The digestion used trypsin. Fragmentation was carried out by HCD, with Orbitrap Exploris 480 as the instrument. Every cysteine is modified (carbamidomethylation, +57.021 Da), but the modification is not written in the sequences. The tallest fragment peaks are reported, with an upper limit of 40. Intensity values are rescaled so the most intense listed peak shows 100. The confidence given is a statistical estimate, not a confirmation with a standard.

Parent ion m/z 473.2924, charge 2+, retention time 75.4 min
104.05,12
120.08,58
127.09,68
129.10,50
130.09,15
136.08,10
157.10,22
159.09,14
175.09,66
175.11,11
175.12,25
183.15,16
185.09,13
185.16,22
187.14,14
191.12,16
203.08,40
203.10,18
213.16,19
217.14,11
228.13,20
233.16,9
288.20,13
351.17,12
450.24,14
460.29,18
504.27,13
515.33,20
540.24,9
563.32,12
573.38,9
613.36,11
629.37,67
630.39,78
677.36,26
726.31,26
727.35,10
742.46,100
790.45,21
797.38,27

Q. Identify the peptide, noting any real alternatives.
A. TTLGLALTR (99%)

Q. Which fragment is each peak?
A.
a2 175.11
y1 175.12
b2-H2O 185.09
b2 203.10
y4 460.29
y5 573.38
y6-NH3 613.36
y6 630.39
Further peaks fit a co-eluting peptide: GVLNLVM[+15.9949]GK/2 at m/z 473.77, with b2 157.10, y3 351.17, y4 450.24, y5 563.32, y6 677.36, y7 790.45